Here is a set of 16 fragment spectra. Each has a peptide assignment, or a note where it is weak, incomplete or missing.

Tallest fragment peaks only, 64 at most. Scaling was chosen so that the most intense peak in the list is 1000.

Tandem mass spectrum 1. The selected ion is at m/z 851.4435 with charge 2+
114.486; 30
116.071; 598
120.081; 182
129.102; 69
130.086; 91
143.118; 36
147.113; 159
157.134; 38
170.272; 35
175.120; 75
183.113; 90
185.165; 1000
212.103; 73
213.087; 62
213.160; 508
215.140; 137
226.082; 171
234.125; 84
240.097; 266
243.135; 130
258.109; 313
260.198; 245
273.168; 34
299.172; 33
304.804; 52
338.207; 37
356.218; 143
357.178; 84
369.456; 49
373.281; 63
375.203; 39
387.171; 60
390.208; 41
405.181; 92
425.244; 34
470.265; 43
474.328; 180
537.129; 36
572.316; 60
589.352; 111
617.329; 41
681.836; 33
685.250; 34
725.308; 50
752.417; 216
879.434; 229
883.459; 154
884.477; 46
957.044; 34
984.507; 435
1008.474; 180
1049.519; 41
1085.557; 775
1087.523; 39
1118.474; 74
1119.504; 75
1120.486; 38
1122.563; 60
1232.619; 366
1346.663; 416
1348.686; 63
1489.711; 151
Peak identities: 147.11 y1, 260.20 y2, 373.28 y3, 474.33 y4, 589.35 y5, 752.42 y6, 883.46 y7, 984.51 y8, 1085.56 y9, 1232.62 y10, 1346.66 y11, 1489.71 y12, 213.16 b2, 356.22 b3, 470.27 b4, 617.33 b5, 129.10 y1-H2O, 130.09 y1-NH3, 338.21 b3-H2O, 185.17 a2, 215.14 internal TI, 240.10 internal E(me)N-H2O, 243.14 internal VE(me), 258.11 internal E(me)N, 357.18 internal VE(me)N, 120.08 imm F
Sequence: LVE(me)NFTTMYDTILK (90%)

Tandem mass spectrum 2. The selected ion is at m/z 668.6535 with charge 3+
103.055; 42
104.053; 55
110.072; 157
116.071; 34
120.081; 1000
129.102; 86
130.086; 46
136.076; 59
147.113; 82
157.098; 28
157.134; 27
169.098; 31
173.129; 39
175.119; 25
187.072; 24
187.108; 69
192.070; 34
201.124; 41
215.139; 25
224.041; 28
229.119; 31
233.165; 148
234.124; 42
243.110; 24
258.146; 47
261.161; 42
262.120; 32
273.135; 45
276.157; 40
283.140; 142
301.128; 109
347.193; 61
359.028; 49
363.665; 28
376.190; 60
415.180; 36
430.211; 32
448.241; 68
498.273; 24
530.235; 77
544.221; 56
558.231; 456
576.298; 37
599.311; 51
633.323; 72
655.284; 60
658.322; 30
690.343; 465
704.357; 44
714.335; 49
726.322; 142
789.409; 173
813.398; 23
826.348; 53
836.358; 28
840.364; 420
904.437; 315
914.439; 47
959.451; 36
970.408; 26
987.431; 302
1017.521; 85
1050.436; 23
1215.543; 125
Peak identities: 147.11 y1, 276.16 y2, 347.19 y3, 448.24 y4, 576.30 y6, 633.32 y7, 690.34 y8, 789.41 y9, 904.44 y10, 1017.52 y11, 301.13 b2, 558.23 b5, 655.28 b6, 726.32 b7, 363.67 b7++, 840.36 b8, 987.43 b9, 1215.54 b11, 129.10 y1-H2O, 130.09 y1-NH3, 258.15 y2-H2O, 970.41 b9-NH3, 273.14 a2, 530.24 a5, 157.10 internal VG, 169.10 internal PA, 201.12 internal LD-CO, 229.12 internal LD, 233.17 internal FL-CO, 234.12 internal NF-CO, 243.11 internal GGGA, 261.16 internal FL, 262.12 internal NF, 283.14 internal PAN, 430.21 internal PANF, 658.32 internal PANFLD, 110.07 imm H, 120.08 imm F, 136.08 imm Y
Sequence: HYGGE(me)PANFLDVGGGATAEK (90%)

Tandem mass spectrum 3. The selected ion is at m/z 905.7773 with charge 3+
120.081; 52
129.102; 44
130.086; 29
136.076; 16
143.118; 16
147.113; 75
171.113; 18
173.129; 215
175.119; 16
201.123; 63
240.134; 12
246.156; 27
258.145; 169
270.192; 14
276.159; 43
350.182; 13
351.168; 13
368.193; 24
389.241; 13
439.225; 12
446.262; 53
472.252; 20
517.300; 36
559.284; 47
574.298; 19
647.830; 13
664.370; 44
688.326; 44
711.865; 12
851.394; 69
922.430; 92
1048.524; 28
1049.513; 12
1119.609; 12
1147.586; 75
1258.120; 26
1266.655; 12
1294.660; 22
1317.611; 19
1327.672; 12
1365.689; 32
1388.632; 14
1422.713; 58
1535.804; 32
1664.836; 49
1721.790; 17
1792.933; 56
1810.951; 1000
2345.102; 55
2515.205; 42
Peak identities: 175.12 y1, 246.16 y2, 472.25 y4, 559.28 y5, 688.33 y6, 851.39 y7, 922.43 y8, 1317.61 y12, 1388.63 y13, 2345.10 y22, 2515.21 y24, 201.12 b2, 258.15 b3, 1327.67 b13, 240.13 b3-H2O, 173.13 a2, 136.08 imm Y
Sequence: SIGLGAMNLHGYLAQN(-nh3)GIAYESPEAR (55%) / SIGLGAMNLHGYLAQ(-nh3)NGIAYESPEAR (15%)
The peaks do not settle the modification site.

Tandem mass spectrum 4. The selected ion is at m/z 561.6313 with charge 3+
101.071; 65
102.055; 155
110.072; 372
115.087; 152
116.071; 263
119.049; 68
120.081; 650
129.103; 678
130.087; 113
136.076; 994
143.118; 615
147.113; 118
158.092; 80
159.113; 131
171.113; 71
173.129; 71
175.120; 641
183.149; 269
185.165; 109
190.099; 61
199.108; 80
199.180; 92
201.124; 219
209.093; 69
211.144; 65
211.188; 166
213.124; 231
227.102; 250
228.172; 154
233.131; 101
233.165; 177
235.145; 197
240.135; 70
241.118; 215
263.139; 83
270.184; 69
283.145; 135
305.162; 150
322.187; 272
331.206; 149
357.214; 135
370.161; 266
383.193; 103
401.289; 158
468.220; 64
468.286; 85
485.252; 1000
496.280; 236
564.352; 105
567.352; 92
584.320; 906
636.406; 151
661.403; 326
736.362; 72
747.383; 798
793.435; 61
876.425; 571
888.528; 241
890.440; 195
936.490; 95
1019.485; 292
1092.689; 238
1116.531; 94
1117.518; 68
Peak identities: 175.12 y1, 322.19 y2, 485.25 y3, 584.32 y4, 747.38 y5, 890.44 y6, 1019.49 y7, 1116.53 y8, 228.17 b2, 357.21 b3, 567.35 b5, 158.09 y1-NH3, 305.16 y2-NH3, 468.22 y3-NH3, 211.14 b2-NH3, 199.11 internal EP-CO, 209.09 internal EP-H2O, 227.10 internal EP, 235.15 internal YV-CO, 263.14 internal YV, 370.16 internal PEE(me), 102.06 imm E, 120.08 imm F, 136.08 imm Y
Sequence: VKEPLPEE(me)YVYFR (60%) / VKEPLPE(me)EYVYFR (30%)
The peaks do not settle the modification site.

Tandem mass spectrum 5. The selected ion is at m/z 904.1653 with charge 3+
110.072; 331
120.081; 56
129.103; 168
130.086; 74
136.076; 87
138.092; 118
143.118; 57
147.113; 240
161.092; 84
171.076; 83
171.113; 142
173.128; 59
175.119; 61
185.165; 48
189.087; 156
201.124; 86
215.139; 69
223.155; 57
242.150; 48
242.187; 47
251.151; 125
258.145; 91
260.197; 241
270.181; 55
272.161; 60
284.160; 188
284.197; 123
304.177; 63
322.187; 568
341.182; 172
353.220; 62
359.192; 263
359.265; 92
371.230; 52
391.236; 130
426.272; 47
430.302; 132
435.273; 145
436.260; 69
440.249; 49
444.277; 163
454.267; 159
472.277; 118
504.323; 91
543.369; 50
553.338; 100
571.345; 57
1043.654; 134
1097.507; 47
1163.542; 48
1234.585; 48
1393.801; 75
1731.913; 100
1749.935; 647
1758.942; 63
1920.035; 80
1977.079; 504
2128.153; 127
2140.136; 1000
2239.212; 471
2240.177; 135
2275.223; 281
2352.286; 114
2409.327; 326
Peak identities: 147.11 y1, 260.20 y2, 1758.94 y16, 322.19 b3, 435.27 b4, 129.10 y1-H2O, 130.09 y1-NH3, 242.19 y2-H2O, 304.18 b3-H2O, 110.07 imm H, 120.08 imm F
Sequence: ALHLFGLLSDGGVHSHIN(deam)HLFALLK (40%)

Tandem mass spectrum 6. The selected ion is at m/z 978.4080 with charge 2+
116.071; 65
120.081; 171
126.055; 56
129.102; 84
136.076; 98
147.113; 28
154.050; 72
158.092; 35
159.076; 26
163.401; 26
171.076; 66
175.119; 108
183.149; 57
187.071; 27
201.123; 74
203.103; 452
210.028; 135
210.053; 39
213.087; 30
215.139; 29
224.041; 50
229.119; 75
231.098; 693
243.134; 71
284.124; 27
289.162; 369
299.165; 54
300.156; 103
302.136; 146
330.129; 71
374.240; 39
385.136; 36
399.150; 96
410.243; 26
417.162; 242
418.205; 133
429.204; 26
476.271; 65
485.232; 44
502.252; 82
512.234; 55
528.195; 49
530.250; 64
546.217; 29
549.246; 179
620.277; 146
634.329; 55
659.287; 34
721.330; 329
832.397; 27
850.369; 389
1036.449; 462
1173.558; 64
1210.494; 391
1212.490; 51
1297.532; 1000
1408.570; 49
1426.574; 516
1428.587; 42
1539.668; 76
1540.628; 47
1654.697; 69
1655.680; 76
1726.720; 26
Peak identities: 175.12 y1, 289.16 y3, 418.21 y4, 549.25 y5, 620.28 y6, 721.33 y7, 850.37 y8, 1036.45 y9, 1210.49 y10, 1297.53 y11, 1426.57 y12, 1539.67 y13, 1654.70 y14, 231.10 b2, 302.14 b3, 417.16 b4, 530.25 b5, 659.29 b6, 158.09 y1-NH3, 1408.57 y12-H2O, 213.09 b2-H2O, 284.12 b3-H2O, 399.15 b4-H2O, 512.23 b5-H2O, 203.10 a2, 502.25 a5, 159.08 internal AD-CO, 187.07 internal AD, 201.12 internal DL-CO, 215.14 internal LE-CO, 229.12 internal DL, 243.13 internal LE, 300.16 internal ADL, 330.13 internal E[+14.0157]AD
Sequence: SE[+14.0157]ADLESC[+71.0371]WETAMEGGR (40%)

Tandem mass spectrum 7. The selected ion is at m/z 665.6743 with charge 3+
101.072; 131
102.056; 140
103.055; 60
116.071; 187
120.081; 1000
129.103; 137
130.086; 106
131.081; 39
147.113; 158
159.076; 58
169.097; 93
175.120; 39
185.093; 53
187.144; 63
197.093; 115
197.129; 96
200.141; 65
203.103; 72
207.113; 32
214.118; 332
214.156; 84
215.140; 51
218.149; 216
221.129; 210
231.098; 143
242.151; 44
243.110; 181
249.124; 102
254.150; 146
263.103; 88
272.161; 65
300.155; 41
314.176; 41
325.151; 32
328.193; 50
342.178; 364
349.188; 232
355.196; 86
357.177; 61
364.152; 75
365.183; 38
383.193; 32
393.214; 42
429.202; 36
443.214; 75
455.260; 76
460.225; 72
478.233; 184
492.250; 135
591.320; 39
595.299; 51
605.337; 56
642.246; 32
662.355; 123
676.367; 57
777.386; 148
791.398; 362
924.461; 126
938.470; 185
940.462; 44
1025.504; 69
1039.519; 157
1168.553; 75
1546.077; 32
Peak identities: no assignments
Sequence: unknown

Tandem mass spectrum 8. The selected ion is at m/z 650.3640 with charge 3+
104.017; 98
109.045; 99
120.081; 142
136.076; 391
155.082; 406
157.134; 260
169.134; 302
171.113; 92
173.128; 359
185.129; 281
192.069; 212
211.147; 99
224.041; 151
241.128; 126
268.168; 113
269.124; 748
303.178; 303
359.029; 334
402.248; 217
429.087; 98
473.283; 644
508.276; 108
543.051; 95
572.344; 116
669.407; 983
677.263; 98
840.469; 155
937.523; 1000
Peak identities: 303.18 y3, 402.25 y4, 473.28 y5, 669.41 y7, 840.47 y9, 937.52 y10, 185.13 b2, 157.13 a2, 155.08 internal PG, 171.11 internal VA, 211.15 internal LP, 268.17 internal LPG, 269.12 internal PGN
Sequence: LAGQTIDVTLPGNPVAVGGR(me) (40%)

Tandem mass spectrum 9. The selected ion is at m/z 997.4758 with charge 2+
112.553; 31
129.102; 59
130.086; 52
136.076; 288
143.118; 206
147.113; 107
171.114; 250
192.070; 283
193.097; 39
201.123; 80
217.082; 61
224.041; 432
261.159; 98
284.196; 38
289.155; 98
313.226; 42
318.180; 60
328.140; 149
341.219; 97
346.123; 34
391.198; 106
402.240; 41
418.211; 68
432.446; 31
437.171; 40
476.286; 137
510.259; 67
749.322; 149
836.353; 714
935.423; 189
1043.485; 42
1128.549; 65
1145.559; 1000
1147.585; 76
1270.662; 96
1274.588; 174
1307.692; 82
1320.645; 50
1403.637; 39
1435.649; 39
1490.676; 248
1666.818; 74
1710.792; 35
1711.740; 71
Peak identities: 147.11 y1, 261.16 y2, 318.18 y3, 749.32 y7, 836.35 y8, 935.42 y9, 1145.56 y11, 1274.59 y12, 1403.64 y13, 1490.68 y14, 171.11 b2, 284.20 b3, 341.22 b4, 129.10 y1-H2O, 130.09 y1-NH3, 1128.55 y11-NH3, 143.12 a2, 313.23 a4, 217.08 internal SE, 346.12 internal SEE, 136.08 imm Y
Sequence: GILGYSEEPLVSGD(-h2o)YNGNK (85%)

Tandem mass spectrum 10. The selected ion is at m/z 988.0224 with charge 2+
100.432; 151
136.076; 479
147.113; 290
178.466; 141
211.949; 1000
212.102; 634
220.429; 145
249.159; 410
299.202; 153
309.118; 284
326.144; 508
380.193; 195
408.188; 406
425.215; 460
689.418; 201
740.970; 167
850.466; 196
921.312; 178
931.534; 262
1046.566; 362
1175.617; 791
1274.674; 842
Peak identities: 147.11 y1, 689.42 y6, 931.53 y8, 1046.57 y9, 1175.62 y10, 1274.67 y11, 249.16 a2, 212.10 internal PN, 326.14 internal PNGG, 425.22 internal PNGGV, 136.08 imm Y
Sequence: LYPNGGVVEDE(me)VTLQSIK (35%)

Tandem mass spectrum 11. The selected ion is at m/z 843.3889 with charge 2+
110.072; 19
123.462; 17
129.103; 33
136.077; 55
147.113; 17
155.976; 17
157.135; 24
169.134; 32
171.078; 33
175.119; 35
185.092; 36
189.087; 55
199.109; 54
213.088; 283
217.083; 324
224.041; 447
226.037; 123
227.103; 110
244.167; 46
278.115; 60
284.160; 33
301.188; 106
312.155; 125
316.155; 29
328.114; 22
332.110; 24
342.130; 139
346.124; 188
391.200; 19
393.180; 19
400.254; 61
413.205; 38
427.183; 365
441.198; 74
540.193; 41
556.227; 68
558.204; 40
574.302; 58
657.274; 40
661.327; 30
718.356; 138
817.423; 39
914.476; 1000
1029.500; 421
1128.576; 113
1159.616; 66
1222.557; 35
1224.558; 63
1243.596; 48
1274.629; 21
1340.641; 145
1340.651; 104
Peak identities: no assignments
Sequence: unidentified

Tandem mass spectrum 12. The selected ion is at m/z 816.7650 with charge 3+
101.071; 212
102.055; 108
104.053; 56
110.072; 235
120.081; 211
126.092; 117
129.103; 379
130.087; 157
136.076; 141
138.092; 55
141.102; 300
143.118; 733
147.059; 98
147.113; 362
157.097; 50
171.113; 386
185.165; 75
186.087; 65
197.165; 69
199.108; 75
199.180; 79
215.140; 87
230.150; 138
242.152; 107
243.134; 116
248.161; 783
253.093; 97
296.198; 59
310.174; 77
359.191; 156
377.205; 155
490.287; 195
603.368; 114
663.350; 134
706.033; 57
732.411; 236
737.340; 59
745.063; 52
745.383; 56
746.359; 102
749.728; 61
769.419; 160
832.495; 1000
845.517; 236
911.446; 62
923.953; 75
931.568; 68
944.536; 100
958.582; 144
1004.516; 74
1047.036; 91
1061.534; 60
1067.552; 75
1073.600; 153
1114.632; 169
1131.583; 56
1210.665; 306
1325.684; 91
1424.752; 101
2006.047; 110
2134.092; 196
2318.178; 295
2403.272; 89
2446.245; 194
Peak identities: 147.11 y1, 248.16 y2, 377.21 y3, 490.29 y4, 603.37 y5, 732.41 y6, 958.58 y8, 1073.60 y9, 1210.67 y10, 1325.68 y11, 663.35 y11++, 1424.75 y12, 769.42 y13++, 911.45 b8, 129.10 y1-H2O, 130.09 y1-NH3, 230.15 y2-H2O, 359.19 y3-H2O, 737.34 b13-NH3++, 147.06 a1, 101.07 imm Q, 102.06 imm E, 110.07 imm H
Sequence: C[+71.0371]VGIQN[-17.0265]NKLVDHDIIEILETK (15%) / C[+71.0371]VGIQNN[-17.0265]KLVDHDIIEILETK (15%)
The peaks do not settle the modification site.

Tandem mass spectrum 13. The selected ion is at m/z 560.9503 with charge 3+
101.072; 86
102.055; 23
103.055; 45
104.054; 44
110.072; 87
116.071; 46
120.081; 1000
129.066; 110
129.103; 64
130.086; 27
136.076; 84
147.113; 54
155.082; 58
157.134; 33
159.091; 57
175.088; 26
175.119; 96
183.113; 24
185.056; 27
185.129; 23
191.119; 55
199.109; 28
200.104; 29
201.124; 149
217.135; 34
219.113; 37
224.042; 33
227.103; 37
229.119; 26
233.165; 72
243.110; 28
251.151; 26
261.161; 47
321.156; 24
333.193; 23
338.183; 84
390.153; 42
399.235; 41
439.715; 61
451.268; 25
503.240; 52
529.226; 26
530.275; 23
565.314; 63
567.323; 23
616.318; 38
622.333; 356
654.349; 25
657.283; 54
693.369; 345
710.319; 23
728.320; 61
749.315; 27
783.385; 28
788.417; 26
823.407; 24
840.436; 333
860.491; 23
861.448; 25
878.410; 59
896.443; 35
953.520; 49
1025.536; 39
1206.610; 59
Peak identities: 175.12 y1, 338.18 y2, 451.27 y3, 565.31 y4, 622.33 y5, 693.37 y6, 840.44 y7, 953.52 y8, 129.07 b2, 200.10 b3, 657.28 b8, 728.32 b9, 321.16 y2-NH3, 710.32 b9-H2O, 823.41 b10-H2O, 101.07 a2, 157.13 internal AL-CO, 185.13 internal AL, 191.12 internal FA-CO, 219.11 internal FA, 233.17 internal LF-CO, 243.11 internal AGN, 261.16 internal LF, 102.06 imm E, 120.08 imm F, 136.08 imm Y
Sequence: GAAGGE(me)EAALFAGNLYR (45%) / GAAGGEE(me)AALFAGNLYR (40%)
The peaks do not settle the modification site.

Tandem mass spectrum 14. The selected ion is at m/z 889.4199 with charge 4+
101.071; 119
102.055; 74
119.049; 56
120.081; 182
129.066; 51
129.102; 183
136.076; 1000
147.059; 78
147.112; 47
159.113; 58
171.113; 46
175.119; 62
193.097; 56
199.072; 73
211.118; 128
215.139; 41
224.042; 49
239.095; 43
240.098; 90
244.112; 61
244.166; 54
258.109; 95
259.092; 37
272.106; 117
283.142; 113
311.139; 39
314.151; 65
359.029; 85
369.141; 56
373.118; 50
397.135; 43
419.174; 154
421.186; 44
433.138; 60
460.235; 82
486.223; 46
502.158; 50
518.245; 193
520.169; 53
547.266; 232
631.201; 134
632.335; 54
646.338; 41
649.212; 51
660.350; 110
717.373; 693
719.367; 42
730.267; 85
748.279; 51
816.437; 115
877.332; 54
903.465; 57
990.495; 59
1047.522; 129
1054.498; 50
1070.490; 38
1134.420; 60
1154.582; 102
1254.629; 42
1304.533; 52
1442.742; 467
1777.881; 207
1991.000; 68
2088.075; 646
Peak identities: no assignments
Sequence: no reliable match

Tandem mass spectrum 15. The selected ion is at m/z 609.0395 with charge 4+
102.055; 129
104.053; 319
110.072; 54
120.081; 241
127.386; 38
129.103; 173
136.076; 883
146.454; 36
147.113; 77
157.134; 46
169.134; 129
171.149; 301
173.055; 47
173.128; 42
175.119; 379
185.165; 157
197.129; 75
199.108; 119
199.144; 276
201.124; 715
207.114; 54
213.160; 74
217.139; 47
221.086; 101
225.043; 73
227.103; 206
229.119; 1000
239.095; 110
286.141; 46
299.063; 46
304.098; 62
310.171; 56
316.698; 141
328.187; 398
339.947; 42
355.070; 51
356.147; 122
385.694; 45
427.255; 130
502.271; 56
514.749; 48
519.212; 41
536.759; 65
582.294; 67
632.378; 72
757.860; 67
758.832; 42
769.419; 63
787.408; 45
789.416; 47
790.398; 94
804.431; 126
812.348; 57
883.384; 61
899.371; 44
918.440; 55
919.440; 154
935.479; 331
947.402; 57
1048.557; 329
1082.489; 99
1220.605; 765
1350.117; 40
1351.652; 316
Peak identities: 175.12 y1, 632.38 y5, 316.70 y5++, 804.43 y7, 935.48 y8, 1048.56 y9, 582.29 y10++, 1220.61 y11, 1351.65 y12, 757.86 y13++, 947.40 y16++, 229.12 b2, 328.19 b3, 427.26 b4, 790.40 b7, 919.44 b8, 1082.49 b9, 502.27 y4-NH3, 787.41 y7-NH3, 918.44 y8-NH3, 310.17 b3-H2O, 201.12 a2, 171.15 internal VV-CO, 173.06 internal GD, 185.17 internal VI-CO, 199.14 internal VV, 213.16 internal VI, 286.14 internal GDI, 304.10 internal MGD, 102.06 imm E, 104.05 imm M, 136.08 imm Y
Sequence: VEVVIPEEYMGDIMGDITSRR + an aluminium ion in place of three protons (+23.958 Da) (site open) (90%)

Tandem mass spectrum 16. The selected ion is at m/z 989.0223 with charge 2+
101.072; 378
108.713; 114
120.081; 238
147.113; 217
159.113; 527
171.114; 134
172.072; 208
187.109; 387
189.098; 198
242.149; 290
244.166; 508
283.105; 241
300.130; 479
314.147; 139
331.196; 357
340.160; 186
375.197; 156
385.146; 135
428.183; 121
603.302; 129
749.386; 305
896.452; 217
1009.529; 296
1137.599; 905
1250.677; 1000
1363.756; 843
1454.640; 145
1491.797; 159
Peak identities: 147.11 y1, 244.17 y2, 331.20 y3, 749.39 y6, 896.45 y7, 1009.53 y8, 1137.60 y9, 1250.68 y10, 1363.76 y11, 1491.80 y12, 187.11 b2, 340.16 b4-H2O, 159.11 a2, 172.07 internal NG, 242.15 internal QI, 300.13 internal NGQ, 314.15 internal GQQ, 101.07 imm Q, 120.08 imm F
Sequence: SVNGQQIIQLFE(me)QFSPK (85%)

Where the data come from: The sample was sourced from Bacillus subtilis subsp. subtilis str. 168. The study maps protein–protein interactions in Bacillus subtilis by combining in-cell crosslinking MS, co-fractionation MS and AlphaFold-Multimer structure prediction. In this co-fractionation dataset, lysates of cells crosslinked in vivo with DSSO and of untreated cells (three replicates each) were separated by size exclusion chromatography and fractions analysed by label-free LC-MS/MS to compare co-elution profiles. Proteolysis: trypsin. Acquisition instrument: Q Exactive.